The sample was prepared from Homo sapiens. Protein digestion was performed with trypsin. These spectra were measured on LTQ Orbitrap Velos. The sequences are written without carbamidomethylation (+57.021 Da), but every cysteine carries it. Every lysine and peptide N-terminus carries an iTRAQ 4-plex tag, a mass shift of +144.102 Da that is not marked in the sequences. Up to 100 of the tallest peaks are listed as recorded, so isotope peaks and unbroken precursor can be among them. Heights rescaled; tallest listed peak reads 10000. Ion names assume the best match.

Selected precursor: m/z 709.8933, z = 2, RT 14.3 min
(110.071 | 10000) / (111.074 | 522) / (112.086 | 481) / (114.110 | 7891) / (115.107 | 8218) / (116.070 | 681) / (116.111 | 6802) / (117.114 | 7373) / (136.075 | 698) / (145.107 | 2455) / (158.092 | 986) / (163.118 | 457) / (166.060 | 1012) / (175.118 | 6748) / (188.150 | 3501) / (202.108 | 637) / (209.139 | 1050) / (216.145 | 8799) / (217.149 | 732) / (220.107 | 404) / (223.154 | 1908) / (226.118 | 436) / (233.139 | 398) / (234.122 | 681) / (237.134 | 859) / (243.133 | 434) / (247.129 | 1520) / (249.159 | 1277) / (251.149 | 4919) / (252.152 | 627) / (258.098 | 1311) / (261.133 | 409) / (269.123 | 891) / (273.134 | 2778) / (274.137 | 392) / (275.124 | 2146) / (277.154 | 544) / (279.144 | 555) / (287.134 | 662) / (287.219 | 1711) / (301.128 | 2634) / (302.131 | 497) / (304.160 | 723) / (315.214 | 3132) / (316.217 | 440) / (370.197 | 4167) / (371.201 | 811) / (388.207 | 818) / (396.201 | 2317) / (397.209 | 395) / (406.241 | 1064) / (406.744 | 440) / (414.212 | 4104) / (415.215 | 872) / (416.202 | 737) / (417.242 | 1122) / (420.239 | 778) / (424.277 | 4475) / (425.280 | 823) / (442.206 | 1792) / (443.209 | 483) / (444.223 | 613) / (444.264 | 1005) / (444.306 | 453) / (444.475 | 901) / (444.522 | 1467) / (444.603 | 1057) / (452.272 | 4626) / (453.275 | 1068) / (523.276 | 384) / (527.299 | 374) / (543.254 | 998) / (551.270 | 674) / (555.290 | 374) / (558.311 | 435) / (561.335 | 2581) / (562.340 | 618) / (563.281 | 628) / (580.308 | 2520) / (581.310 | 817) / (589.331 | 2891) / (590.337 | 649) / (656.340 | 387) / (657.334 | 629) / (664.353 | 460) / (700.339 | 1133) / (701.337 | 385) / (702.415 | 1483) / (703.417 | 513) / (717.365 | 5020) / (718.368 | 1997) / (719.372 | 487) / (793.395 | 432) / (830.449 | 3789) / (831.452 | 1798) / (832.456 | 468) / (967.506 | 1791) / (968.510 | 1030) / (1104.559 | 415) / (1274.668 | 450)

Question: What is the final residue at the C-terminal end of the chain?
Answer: R, arginine.

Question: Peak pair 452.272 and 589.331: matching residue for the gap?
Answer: The gap comes to 137.059. The residue that fits is histidine (H), residue mass 137.059.

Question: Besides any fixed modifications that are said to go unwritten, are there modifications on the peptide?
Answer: Modifications to report: none.

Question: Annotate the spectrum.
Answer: 110.071 (H immonium); 111.074 (H immonium iso1); 112.086 (R-NH3 immonium); 114.110 (tag reporter); 115.107 (tag reporter); 116.111 (tag reporter); 117.114 (tag reporter); 136.075 (Y immonium); 145.107 (cleaved tag); 158.092 (y1-NH3); 175.118 (y1); 188.150 (a1); 209.139 (internal VH-CO); 216.145 (b1); 217.149 (b1 iso1); 223.154 (internal HL-CO); 237.134 (internal VH); 243.133 (internal IE); 247.129 (internal HH-CO); 249.159 (internal YI-CO); 251.149 (internal HL); 252.152 (internal HL iso1); 273.134 (internal HY-CO); 274.137 (internal HY-CO iso1); 275.124 (internal HH); 277.154 (internal YI); 287.134 (y2-NH3); 287.219 (a2); 301.128 (internal HY); 302.131 (internal HY iso1); 304.160 (y2); 315.214 (b2); 316.217 (b2 iso1); 388.207 (internal HHL); 414.212 (internal LHY); 415.215 (internal LHY iso1); 417.242 (y3); 420.239 (b6++); 424.277 (a3); 425.280 (a3 iso1); 452.272 (b3); 453.275 (b3 iso1); 527.299 (internal LHYI); 543.254 (internal HYIE); 551.270 (internal HLHY); 558.311 (b8++); 561.335 (a4); 562.340 (a4 iso1); 563.281 (y4-NH3); 580.308 (y4); 581.310 (y4 iso1); 589.331 (b4); 590.337 (b4 iso1); 700.339 (y5-NH3); 701.337 (y5-NH3 iso1); 702.415 (b5); 703.417 (b5 iso1); 717.365 (y5); 718.368 (y5 iso1); 719.372 (y5 iso2); 830.449 (y6); 831.452 (y6 iso1); 832.456 (y6 iso2); 967.506 (y7); 968.510 (y7 iso1); 1104.559 (y8)

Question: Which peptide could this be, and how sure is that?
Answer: AVHHLHYIER (0.99)

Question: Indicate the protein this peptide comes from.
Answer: Small ribosomal subunit protein uS5m (MRPS5, P82675), residues 275 to 284.

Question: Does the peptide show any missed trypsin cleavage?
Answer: Count: 0.